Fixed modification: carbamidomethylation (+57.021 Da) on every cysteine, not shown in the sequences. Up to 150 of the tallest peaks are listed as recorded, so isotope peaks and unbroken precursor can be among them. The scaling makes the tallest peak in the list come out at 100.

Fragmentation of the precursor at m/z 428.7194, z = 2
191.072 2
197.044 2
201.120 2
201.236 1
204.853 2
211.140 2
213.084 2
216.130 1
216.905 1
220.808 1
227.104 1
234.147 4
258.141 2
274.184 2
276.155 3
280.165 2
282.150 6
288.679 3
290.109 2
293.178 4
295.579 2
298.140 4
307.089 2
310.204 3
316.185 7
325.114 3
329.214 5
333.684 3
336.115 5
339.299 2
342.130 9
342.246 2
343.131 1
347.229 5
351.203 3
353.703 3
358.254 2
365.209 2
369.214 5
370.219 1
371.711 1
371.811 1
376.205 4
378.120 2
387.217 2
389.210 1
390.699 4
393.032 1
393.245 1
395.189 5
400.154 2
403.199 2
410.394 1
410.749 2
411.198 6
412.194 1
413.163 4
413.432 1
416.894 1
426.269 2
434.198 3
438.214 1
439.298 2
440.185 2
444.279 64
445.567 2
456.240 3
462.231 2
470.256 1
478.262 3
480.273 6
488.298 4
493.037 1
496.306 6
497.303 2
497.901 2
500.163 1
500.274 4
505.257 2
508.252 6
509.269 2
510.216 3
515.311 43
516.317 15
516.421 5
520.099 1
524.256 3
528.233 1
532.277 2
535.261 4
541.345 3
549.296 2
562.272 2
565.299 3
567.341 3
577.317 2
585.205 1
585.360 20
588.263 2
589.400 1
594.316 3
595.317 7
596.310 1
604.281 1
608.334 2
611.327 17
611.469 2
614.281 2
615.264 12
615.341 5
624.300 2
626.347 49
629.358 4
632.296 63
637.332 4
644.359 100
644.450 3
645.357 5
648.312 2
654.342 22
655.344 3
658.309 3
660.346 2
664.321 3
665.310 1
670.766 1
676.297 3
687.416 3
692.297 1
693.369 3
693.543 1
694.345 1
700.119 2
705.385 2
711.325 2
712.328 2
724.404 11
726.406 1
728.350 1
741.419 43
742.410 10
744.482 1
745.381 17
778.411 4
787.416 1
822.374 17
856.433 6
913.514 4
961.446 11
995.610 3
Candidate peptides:
1. DPEAPLSK - 99%
Formula: C37H61N9O14
Calculated monoisotopic mass: 855.4338 Da
Mass error: -11.1 ppm
Explained intensity: 44%
Cleavages seen: 6 of 7
From protein: Uncharacterized protein (PDIGIT_LOCUS1688, A0A9W4U5R1)
Residues: 39-46
Organism: Periconia digitata
Annotation:
213.08 → b2
216.13 → y2-H2O
234.15 → y2
298.14 → internal PEA
329.21 → y3-H2O
342.13 → b3
343.13 → b3 isotope
347.23 → y3
369.21 → internal APLS
370.22 → internal APLS isotope
395.19 → internal PEAP
413.16 → b4
426.27 → y4-H2O
444.28 → y4
497.30 → y5-H2O
510.22 → b5
515.31 → y5
516.32 → y5 isotope
626.35 → y6-H2O
644.36 → y6
645.36 → y6 isotope
741.42 → y7
856.43 → precursor

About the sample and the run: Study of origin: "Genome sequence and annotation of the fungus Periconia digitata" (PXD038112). The sample material stems from Periconia digitata. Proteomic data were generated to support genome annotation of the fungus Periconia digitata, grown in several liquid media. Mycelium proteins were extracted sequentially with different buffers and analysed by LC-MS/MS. Recorded for this sample: strain: Y3 (CNCM I-4278); material: mycelium. Digest: trypsin. Acquisition was done on timsTOF Pro.